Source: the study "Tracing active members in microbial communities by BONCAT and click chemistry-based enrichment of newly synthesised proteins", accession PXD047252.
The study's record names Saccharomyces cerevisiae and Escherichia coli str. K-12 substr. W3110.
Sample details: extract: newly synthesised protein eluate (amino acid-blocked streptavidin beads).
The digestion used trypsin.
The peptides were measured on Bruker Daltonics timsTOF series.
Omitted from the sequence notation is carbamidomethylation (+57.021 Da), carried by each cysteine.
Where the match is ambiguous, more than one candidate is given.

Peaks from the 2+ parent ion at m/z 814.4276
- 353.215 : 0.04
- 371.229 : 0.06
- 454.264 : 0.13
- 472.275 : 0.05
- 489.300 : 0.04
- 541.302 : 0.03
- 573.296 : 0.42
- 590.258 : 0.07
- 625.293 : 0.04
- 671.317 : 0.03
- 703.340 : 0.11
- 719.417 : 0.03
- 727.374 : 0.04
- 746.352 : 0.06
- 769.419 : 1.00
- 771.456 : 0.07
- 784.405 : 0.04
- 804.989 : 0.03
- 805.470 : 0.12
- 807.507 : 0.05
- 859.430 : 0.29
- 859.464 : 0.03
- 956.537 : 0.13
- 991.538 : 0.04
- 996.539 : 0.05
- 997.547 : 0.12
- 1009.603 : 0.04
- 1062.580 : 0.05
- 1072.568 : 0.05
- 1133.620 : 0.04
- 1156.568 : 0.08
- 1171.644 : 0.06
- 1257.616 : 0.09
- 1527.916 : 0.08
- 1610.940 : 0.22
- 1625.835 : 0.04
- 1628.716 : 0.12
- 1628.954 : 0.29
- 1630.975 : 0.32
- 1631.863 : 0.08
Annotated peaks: 573.296 -> y5, 769.419 -> y7, 996.539 -> y9, 1156.568 -> y10, 1257.616 -> y11, 371.229 -> b3, 472.275 -> b4, 746.352 -> b6, 859.430 -> b7, 671.317 -> y12-NH3²⁺, 727.374 -> y13-H2O²⁺, 353.215 -> b3-H2O, 454.264 -> b4-H2O
Rank 1: [+43.0058]-LLTTCNIPVPSDVR
Certainty: 0.40
Not ruled out: none in contention
Precursor neutral mass: 1626.841 Da